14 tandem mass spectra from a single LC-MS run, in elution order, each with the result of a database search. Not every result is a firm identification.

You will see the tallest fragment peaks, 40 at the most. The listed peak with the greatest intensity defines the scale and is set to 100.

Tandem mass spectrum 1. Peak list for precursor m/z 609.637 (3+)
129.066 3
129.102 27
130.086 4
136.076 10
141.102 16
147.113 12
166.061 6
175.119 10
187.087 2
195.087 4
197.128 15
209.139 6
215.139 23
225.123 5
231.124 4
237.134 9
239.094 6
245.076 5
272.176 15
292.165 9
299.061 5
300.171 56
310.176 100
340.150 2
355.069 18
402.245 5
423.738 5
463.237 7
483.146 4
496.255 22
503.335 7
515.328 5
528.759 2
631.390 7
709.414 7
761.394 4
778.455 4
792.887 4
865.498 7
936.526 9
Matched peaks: {"y1": 147.113, "y4": 503.335, "y5": 631.390, "y6": 778.455, "y7": 865.498, "y8": 936.526, "y13^2": 792.887, "y1-H2O": 129.102, "y1-NH3": 130.086, "b2-H2O": 225.123, "b3-H2O": 340.150, "a2": 215.139}
Putative peptide: EIDEEM[Oxidation]KASFQSLRK
Confidence in the match: 0.75
Next best: none in contention
Measured neutral mass: 1825.889 Da

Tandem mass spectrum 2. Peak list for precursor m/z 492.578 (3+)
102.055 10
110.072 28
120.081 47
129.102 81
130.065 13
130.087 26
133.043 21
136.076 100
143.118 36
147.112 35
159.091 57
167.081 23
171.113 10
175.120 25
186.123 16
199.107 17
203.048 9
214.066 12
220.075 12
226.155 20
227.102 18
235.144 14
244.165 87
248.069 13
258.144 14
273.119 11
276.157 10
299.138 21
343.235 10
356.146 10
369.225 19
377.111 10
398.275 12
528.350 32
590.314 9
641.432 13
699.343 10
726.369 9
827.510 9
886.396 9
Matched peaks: {"y1": 147.112, "y2": 244.165, "y3": 343.235, "y5": 528.350, "y6": 641.432, "y7": 827.510, "b2": 248.069, "b3": 377.111, "y1-H2O": 129.102, "y1-NH3": 130.087, "y2-H2O": 226.155, "a1": 133.043, "a2": 220.075, "int(SGQ)": 273.119, "int(IGKV)": 398.275, "imm E": 102.055, "imm W": 159.091}
Putative peptide: C[Carbamidomethyl]SESGQWIGKVPK
Confidence in the match: 0.90
Next best: none in contention
Calculated mass: 1474.7238 Da
Intensity explained: 49%
Measured neutral mass: 1474.712 Da

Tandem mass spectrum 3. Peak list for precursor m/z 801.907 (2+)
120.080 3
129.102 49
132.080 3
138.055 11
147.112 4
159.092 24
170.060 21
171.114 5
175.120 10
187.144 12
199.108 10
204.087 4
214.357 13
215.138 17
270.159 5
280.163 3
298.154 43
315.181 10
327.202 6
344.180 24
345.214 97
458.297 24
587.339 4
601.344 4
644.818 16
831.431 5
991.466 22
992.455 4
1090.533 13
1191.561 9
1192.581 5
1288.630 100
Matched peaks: {"y1": 175.120, "y7": 831.431, "y8": 991.466, "y9": 1090.533, "y10": 1191.561, "y11": 1288.630, "y11^2": 644.818, "b2": 315.181, "b2-NH3": 298.154, "int(PT-CO)": 171.114, "int(PT)": 199.108, "int(KPT)": 327.202, "imm W": 159.092}
Putative peptide: WKPTVC[Carbamidomethyl]TE[Methyl]NIQGR
Confidence in the match: 0.40
Next best: none in contention
Measured neutral mass: 1601.799 Da

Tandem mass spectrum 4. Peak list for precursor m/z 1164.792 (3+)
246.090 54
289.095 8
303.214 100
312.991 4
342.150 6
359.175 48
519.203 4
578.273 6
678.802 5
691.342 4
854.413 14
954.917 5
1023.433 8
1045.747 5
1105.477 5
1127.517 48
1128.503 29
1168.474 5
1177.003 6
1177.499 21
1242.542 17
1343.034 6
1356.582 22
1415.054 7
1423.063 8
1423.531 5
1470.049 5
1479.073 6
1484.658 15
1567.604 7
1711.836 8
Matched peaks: {"y2": 303.214, "y4": 578.273, "y6": 854.413, "y9": 1127.517, "y10": 1242.542, "y11": 1356.582, "y11^2": 678.802, "y12": 1484.658, "y15^2": 954.917, "y16^2": 1023.433, "y19^2": 1177.003, "y22^2": 1343.034, "y23^2": 1423.063, "b2": 246.090, "b3": 359.175, "b4": 519.203, "y19-NH3^2": 1168.474, "b3-NH3": 342.150, "int(C[Carbamidomethyl]Q)": 289.095, "y19^2 M+1": 1177.499}
Putative peptide: NMLC[Carbamidomethyl]QC[Carbamidomethyl]GC[Carbamidomethyl]DGSYHC[Carbamidomethyl]TYKNDGSEYIC[Carbamidomethyl]DKR isolated at M+1
Confidence in the match: 0.95
Next best: NMLC[Carbamidomethyl]Q[Deamidated]C[Carbamidomethyl]GC[Carbamidomethyl]DGSYHC[Carbamidomethyl]TYKNDGSEYIC[Carbamidomethyl]DKR, probability 0.05
The 1 Da shift has two readings: isotope or deamidation.
Calculated mass: 3490.3563 Da
Intensity explained: 83%
Measured neutral mass: 3491.354 Da (M+1 peak)

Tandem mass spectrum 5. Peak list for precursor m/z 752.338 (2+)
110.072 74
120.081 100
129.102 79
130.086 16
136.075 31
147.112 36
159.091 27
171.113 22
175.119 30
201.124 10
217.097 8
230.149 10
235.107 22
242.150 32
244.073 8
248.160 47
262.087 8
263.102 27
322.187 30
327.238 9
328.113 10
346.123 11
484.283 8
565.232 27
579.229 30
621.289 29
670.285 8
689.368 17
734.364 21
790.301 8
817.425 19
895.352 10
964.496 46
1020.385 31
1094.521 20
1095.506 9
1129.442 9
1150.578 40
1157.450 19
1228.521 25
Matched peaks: {"y1": 147.112, "y2": 248.160, "y4": 484.283, "y11^2": 621.289, "b2": 263.102, "b9": 1020.385, "b10": 1157.450, "b10^2": 579.229, "y1-H2O": 129.102, "y1-NH3": 130.086, "y2-H2O": 230.149, "b12-H2O^2": 670.285, "a2": 235.107, "int(VT)": 201.124, "imm H": 110.072, "imm F": 120.081}
Putative peptide: FDFGSVDTEHVTK plus a sodium ion in place of a proton (+21.982 Da), site not determined
Confidence in the match: 0.90
Next best: none in contention
Measured neutral mass: 1502.661 Da

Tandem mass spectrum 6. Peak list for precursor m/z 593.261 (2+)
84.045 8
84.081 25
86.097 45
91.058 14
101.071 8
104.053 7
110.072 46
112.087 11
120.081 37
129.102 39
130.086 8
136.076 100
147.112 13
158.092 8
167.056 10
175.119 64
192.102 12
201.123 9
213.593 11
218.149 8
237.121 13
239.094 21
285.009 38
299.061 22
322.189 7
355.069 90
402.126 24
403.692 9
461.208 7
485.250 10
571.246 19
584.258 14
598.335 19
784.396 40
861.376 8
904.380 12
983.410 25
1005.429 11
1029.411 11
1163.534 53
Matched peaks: {"y1": 175.119, "y2": 322.189, "y3": 485.250, "y4": 598.335, "y6": 784.396, "y7^2": 461.208, "b3": 402.126, "y1-NH3": 158.092, "y7-NH3": 904.380, "y8-NH3": 1005.429, "a2": 237.121, "parent-H2O^2": 584.258, "imm E-H2O": 84.045, "imm L/I": 86.097, "imm R-NH3": 112.087, "imm F": 120.081, "imm Y": 136.076}
Putative peptide: YTDGEIYFR with a sodium ion in place of a proton (+21.982 Da) (unlocalised)
Confidence in the match: 0.90
Next best: none in contention
Measured neutral mass: 1184.507 Da

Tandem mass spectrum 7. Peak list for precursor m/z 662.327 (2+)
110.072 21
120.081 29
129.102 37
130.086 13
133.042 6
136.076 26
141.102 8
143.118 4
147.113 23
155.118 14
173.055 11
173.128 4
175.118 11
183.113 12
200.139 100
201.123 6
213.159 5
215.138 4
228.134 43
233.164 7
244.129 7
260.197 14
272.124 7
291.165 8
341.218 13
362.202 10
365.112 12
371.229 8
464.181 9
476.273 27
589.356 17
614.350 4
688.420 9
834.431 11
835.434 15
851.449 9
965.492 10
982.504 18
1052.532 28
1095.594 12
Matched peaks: {"y1": 147.113, "y2": 260.197, "y4": 476.273, "y5": 589.356, "y6": 688.420, "y7": 851.449, "y8": 965.492, "y9": 1052.532, "b2": 173.055, "b3": 272.124, "y1-H2O": 129.102, "y1-NH3": 130.086, "y3-H2O": 371.229, "y7-NH3": 834.431, "a3": 244.129, "int(SNM[Dioxidation])": 365.112, "int(VSNM[Dioxidation])": 464.181}
Putative peptide: DGVSNM[Dioxidation]VISEIK
Confidence in the match: 0.90
Next best: none in contention
Calculated mass: 1322.6388 Da
Intensity explained: 40%
Measured neutral mass: 1322.639 Da

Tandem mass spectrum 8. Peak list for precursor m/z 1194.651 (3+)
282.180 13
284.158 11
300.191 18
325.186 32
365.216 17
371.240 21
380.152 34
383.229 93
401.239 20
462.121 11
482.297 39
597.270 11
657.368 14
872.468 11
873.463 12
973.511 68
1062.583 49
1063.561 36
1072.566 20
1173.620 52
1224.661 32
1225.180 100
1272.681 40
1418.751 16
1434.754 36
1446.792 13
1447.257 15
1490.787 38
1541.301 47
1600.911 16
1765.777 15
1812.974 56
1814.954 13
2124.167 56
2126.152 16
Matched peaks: {"y3": 371.240, "y6": 657.368, "y9": 872.468, "y10": 973.511, "y11": 1072.566, "y12": 1173.620, "y13": 1272.681, "y16": 1600.911, "y18": 1812.974, "y21": 2124.167, "y21^2": 1062.583, "y24^2": 1225.180, "y28^2": 1418.751, "y29^2": 1447.257, "y30^2": 1490.787, "y31^2": 1541.301, "b3": 300.191, "b4": 401.239, "b3-H2O": 282.180, "b4-H2O": 383.229, "b5-H2O": 482.297, "int(QPV)": 325.186}
Putative peptide: TVVTVTSGTGTQPVQ[Deamidated]PITPDKTVVTVTGGTGTQPVR isolated at M+1
Confidence in the match: 0.60
Next best: TVVTVTSGTGTQ[Deamidated]PVQPITPDKTVVTVTGGTGTQPVR isolated at M+1, probability 0.25
Measured neutral mass: 3580.931 Da (M+1 peak)

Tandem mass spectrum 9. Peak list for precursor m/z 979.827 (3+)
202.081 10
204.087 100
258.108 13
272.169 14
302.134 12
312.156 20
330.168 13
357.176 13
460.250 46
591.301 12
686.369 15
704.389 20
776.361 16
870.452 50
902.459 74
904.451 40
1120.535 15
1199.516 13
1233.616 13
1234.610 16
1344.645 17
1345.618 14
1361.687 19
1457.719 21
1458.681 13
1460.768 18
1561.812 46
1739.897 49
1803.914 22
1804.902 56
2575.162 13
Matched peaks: {"y2": 272.169, "y6": 776.361, "y7": 904.451, "y9": 1120.535, "y10": 1233.616, "y11": 1361.687, "y12": 1460.768, "y15": 1803.914, "y15^2": 902.459, "b3": 330.168, "y11-NH3": 1344.645, "y15-CH4SO": 1739.897, "y15-CH4SO^2": 870.452, "b3-H2O": 312.156, "int(TEA)": 302.134, "y10 M+1": 1234.610, "y15 M+1": 1804.902}
Putative peptide: VTEASTGLSSTVPM[Oxidation]VVQLTDKNEFNPR isolated at M+1
Confidence in the match: 0.85
Next best: none in contention
Calculated mass: 2935.4597 Da
Intensity explained: 57%
Measured neutral mass: 2936.459 Da (M+1 peak)

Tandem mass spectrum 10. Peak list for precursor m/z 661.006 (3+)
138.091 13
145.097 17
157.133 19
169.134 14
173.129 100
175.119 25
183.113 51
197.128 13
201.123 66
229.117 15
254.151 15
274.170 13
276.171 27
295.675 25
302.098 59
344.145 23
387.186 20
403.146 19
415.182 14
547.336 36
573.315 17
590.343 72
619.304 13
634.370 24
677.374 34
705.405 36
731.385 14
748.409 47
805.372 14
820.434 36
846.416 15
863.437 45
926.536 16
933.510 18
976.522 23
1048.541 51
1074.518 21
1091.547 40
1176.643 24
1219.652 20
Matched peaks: {"y1": 175.119, "y4": 590.343, "y4^2": 295.675, "y5": 677.374, "y6": 748.409, "y7": 863.437, "y8": 976.522, "y9": 1091.547, "y10": 1219.652, "b2": 201.123, "b4": 387.186, "y4-NH3": 573.315, "y6-NH3": 731.385, "y7-NH3": 846.416, "y9-NH3": 1074.518, "b2-H2O": 183.113, "b3-H2O": 254.151, "a2": 173.129, "int(DL)": 229.117, "int(FK)": 276.171, "int(ADD)": 302.098, "int(DDL)": 344.145, "int(TADD)": 403.146, "int(ADDL)": 415.182}
Putative peptide: VTADDLFKDIDASPK[Carbamyl]FR
Confidence in the match: 0.90
Next best: none in contention
Calculated mass: 1979.9953 Da
Intensity explained: 69%
Measured neutral mass: 1979.996 Da

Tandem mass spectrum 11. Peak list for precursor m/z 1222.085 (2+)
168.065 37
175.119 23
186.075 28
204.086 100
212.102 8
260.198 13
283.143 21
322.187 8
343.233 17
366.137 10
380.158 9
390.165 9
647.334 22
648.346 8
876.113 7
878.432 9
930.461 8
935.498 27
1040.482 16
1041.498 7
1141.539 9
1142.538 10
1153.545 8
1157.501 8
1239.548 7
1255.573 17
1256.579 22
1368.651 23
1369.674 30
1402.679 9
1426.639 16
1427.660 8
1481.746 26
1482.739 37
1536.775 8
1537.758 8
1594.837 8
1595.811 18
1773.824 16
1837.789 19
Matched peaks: {"y2": 260.198, "y7": 647.334, "y10": 1040.482, "y11": 1141.539, "y12": 1255.573, "y13": 1368.651, "y14": 1481.746, "y15": 1594.837, "a2": 283.143, "y11 M+1": 1142.538, "y12 M+1": 1256.579, "y14 M+1": 1482.739}
Putative peptide: FYNGDSYIILNTYTEGGSADLK isolated at M+2
Confidence in the match: 0.85
Next best: none in contention
Calculated mass: 2440.1434 Da
Intensity explained: 32%
Measured neutral mass: 2442.155 Da (M+2 peak)

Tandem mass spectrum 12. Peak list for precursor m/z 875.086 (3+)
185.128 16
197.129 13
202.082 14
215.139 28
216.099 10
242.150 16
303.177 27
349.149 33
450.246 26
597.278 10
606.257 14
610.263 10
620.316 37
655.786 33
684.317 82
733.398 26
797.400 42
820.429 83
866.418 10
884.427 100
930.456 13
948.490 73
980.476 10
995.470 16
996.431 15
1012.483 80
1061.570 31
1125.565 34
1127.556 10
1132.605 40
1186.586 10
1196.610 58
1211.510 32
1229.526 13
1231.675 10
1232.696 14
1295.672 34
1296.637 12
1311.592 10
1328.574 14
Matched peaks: {"y3": 303.177, "y4": 450.246, "y8": 884.427, "y9": 1012.483, "y10": 1125.565, "y11": 1196.610, "y12": 1295.672, "b2": 202.082, "b3": 349.149, "b6": 610.263, "b13": 1328.574, "y8-H2O": 866.418, "y9-NH3": 995.470, "y15-NH3^2": 797.400, "b12-H2O": 1211.510, "int(AL)": 185.128, "int(LQ)": 242.150}
Putative peptide: NSFGGFSSTQDTVVALQALSM[Dioxidation]FGAR
Confidence in the match: 0.40
Next best: none in contention
Measured neutral mass: 2622.236 Da

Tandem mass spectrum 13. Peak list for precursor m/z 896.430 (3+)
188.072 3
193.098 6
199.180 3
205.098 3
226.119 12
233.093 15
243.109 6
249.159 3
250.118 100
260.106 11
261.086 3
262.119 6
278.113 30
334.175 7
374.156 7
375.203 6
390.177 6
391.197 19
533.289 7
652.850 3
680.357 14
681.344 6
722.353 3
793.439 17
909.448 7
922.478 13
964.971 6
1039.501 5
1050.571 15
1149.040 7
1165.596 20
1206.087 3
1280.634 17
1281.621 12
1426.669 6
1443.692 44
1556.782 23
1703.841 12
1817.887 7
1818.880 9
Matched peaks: {"y4": 533.289, "y5": 680.357, "y6": 793.439, "y7": 922.478, "y8": 1050.571, "y9": 1165.596, "y10": 1280.634, "y11": 1443.692, "y11^2": 722.353, "y12": 1556.782, "y13": 1703.841, "y14": 1817.887, "y14^2": 909.448, "y18^2": 1149.040, "b2": 278.113, "b3": 391.197, "y11-NH3": 1426.669, "y15-NH3^2": 964.971, "b2-H2O": 260.106, "b2-NH3": 261.086, "a2": 250.118, "int(QN)": 243.109, "int(NF)": 262.119, "int(YIG)": 334.175, "int(NFI)": 375.203, "int(QNF)": 390.177, "y14 M+1": 1818.880}
Putative peptide: NYIGYMQNFIYDDKEIFNLMR
Confidence in the match: 0.99
Next best: none in contention
Calculated mass: 2686.2560 Da
Intensity explained: 84%
Measured neutral mass: 2686.268 Da
Cleavage: one end was not made by the enzyme

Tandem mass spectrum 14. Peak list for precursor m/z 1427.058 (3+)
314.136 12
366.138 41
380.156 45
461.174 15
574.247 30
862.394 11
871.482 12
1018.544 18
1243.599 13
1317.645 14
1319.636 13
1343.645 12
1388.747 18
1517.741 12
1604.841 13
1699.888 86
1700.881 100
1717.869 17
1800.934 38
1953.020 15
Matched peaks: {"y8": 871.482, "y9": 1018.544, "y12": 1388.747, "y15": 1699.888, "y16": 1800.934, "b12": 1317.645, "b14": 1517.741, "b16": 1717.869, "int(PTD)": 314.136, "y15 M+1": 1700.881}
Putative peptide: LGWKPDAYSDLASLSLPTDM[Oxidation]LWTPDVEQLFSANELLPK isolated at M+2
Confidence in the match: 0.50
Next best: LGWKPDAYSDLASLSLPTDMLW[Oxidation]TPDVEQLFSANELLPK isolated at M+2, probability 0.05
Too few site-determining ions to place the modification firmly.
Measured neutral mass: 4278.152 Da (M+2 peak)

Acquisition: The specimen is from Dreissena polymorpha. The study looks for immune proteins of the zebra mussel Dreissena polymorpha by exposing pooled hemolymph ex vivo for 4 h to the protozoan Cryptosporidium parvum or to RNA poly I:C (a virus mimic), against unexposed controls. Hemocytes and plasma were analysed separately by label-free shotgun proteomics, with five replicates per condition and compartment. The protease used was trypsin. MS instrument: Q Exactive HF.